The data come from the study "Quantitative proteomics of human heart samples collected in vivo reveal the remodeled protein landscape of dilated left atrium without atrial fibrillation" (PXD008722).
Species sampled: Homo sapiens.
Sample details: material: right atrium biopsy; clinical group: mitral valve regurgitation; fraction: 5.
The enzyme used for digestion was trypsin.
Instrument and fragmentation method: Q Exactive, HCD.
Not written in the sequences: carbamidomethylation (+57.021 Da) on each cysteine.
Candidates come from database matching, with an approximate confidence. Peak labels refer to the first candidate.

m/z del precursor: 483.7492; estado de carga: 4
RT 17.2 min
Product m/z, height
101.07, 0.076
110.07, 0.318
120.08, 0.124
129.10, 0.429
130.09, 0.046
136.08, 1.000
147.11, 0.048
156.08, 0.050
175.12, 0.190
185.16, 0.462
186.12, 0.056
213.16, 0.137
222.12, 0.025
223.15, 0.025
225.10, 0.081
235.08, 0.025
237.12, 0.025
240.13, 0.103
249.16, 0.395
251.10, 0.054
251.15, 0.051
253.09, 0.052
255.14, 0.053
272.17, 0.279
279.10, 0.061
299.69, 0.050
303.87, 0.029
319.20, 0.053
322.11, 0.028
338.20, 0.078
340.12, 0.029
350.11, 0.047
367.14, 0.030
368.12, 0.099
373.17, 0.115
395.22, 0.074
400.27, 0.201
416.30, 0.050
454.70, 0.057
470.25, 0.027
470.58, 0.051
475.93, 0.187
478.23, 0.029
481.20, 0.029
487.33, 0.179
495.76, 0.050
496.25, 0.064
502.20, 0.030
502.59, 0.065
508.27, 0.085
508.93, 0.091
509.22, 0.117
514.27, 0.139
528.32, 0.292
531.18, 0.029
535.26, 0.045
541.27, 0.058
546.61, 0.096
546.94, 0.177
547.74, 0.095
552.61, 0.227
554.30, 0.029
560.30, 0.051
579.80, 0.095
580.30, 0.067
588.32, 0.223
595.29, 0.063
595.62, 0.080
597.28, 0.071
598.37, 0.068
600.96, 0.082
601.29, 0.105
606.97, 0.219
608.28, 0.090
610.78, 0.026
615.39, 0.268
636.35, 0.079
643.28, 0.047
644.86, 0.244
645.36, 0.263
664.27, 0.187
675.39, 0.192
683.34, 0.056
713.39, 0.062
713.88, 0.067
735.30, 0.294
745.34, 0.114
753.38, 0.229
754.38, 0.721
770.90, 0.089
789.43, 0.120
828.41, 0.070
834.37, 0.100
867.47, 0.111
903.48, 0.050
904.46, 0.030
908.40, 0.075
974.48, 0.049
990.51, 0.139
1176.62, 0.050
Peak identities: 101.07 = immonium Q | 110.07 = immonium H | 120.08 = immonium F | 136.08 = immonium Y | 175.12 = y1 | 186.12 = internal GK | 223.15 = internal HL-CO | 225.10 = internal N(+0.98)H-CO | 249.16 = a2 | 251.10 = internal YD-CO | 251.15 = internal HL | 253.09 = internal N(+0.98)H | 255.14 = y2-NH3 | 272.17 = y2 | 279.10 = internal YD | 338.20 = y5^2+ | 368.12 = internal DN(+0.98)H | 395.22 = y6^2+ | 400.27 = y3 | 475.93 = y12^3+ | 481.20 = internal DN(+0.98)HL | 495.76 = y8^2+ | 514.27 = y13^3+ | 528.32 = y4 | 531.18 = internal YDN(+0.98)H | 552.61 = y14^3+ | 579.80 = y10-NH3^2+ | 588.32 = y10^2+ | 606.97 = y15^3+ | 636.35 = y11-NH3^2+ | 644.86 = y11^2+ | 645.36 = y11^2+ M+1 | 675.39 = y5 | 713.39 = y12^2+ | 713.88 = y12^2+ M+1 | 770.90 = y13^2+ | 789.43 = y6 | 828.41 = y14^2+ | 903.48 = y7 | 990.51 = y8
Candidate: LYDN(+0.98)HLGKSNNFQKPR
Est. probability: 0.90
Modified residues: deamidation on N4 | Theoretical neutral mass: 1930.9650 Da | Mass error: +1.4 ppm | Backbone bonds with an ion: 14 of 15 | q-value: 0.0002 | From protein: Myosin-6 (MYH6, P13533) | Location: 553-568 | Organism: Homo sapiens | Measured neutral mass: 1930.968 Da | Order not shown by the fragments: G7-K8